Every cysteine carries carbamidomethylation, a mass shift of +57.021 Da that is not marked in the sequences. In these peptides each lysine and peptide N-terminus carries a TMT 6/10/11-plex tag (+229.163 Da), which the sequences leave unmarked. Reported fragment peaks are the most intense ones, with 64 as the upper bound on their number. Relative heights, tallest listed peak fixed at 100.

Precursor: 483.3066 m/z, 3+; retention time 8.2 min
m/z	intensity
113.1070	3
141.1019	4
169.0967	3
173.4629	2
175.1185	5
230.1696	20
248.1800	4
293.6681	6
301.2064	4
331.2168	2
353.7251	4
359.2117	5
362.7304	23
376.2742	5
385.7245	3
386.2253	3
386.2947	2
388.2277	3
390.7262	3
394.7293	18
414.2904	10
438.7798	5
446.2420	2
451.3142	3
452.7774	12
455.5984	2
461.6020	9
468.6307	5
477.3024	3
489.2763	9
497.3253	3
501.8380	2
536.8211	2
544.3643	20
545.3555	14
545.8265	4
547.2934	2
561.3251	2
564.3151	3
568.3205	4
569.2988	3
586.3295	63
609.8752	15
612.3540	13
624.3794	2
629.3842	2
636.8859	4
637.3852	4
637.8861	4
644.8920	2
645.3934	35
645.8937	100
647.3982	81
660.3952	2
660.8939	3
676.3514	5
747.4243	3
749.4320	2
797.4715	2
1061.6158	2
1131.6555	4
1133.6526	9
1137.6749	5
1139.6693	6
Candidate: ESTKPAK
Conf.: high, 90%
Modifications: only the fixed ones
Error: -2.4 ppm
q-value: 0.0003
Source protein: RRM domain-containing protein (CTHT_0034440, G0S6C7)
Location: 214-220
Organism: Chaetomium thermophilum
Annotated peaks:
y(1)	376.2742
y(3)	544.3643
y(4)++	451.3142
y(5)++	501.8380
y(6)++	545.3555
b(1)	359.2117
b(2)	446.2420
b(3)	547.2934
b(4)++	452.7774
b(6)++	536.8211
a(1)	331.2168
precursor-H2O+++	477.3024
tag ion	230.1696

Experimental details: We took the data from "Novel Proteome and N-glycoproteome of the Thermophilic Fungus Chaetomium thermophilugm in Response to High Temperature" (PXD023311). The origin of the sample is Thermochaetoides thermophila. Experimental condition: strain: CGMCC 3.17990; material: mycelium; medium: CCM medium; time: 3 days growth; temperature: 30, 50 and 55 °C mixed in one TMT set; fraction: 7. Enzyme used for proteolysis: trypsin. Spectra were recorded on Q Exactive Plus using HCD fragmentation.